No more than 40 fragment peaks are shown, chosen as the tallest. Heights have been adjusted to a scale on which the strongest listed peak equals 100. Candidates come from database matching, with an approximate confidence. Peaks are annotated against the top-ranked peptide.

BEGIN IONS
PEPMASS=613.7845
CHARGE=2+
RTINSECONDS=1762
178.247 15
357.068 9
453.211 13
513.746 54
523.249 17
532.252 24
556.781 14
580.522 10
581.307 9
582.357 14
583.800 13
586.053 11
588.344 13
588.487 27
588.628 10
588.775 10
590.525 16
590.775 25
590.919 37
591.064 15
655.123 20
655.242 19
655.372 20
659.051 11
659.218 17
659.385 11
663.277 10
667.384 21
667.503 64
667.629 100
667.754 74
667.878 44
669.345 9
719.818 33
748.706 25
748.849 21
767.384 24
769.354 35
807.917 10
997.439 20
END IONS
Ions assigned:
453.211	y_3
581.307	y_4
767.384	y_5
513.746	y_7^2+
523.249	b_8^2+
Candidates, best first:
1) AEMQWKRDY: 90%
Theoretical neutral mass: 1225.5550 Da
Precursor error: -0.4 ppm
Bonds covered: 5 of 8
Neutral mass: 1225.554 Da
Residues whose order the peaks leave open: A1-E2, M3-Q4, R7-D8

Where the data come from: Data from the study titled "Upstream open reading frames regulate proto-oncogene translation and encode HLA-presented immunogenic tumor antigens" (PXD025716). The biological material was derived from Homo sapiens. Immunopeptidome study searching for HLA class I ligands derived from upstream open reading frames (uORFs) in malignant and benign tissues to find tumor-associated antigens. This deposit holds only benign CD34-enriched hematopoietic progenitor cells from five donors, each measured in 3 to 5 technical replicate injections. The peptides were measured without protease digestion. Method used for fragmentation: CID.